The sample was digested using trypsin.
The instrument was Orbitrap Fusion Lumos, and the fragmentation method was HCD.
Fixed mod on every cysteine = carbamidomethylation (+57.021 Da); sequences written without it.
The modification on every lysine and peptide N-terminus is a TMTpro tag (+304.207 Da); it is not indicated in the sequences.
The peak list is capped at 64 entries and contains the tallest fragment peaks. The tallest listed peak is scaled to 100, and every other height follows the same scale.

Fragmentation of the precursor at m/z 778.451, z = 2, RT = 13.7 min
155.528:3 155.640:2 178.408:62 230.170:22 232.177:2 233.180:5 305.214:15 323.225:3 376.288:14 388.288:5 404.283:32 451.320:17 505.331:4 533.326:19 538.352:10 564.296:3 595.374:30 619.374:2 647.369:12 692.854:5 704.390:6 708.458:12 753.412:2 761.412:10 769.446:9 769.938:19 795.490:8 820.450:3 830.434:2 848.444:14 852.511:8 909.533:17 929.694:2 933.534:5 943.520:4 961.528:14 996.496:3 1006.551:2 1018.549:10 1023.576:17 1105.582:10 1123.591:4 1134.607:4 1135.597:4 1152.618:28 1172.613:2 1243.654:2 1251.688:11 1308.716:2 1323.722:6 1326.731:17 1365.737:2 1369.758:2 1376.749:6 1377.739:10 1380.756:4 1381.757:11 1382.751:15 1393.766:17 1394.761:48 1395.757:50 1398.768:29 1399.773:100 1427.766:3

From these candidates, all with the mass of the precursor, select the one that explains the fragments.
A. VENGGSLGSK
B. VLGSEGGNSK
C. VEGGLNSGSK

A
Totals of matched b and y ions: 18 for A, 6 for B and 12 for C.

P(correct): 99%
Fragment matches: cleaved tag = 305.21 | a1 = 376.29 | b1 = 404.28 | y1 = 451.32 | a2 = 505.33 | b2 = 533.33 | y2 = 538.35 | y3 = 595.37 | a3 = 619.37 | b3 = 647.37 | b4 = 704.39 | y4 = 708.46 | b5 = 761.41 | precursor-H2O++ = 769.45 | precursor-NH3++ = 769.94 | y5 = 795.49 | a6 = 820.45 | b6-H2O = 830.43 | b6 = 848.44 | y6 = 852.51 | y7 = 909.53 | a7 = 933.53 | b7-H2O = 943.52 | b7 = 961.53 | y8-NH3 = 1006.55 | b8 = 1018.55 | y8 = 1023.58 | b9 = 1105.58 | y9-H2O = 1134.61 | y9-NH3 = 1135.60 | y9 = 1152.62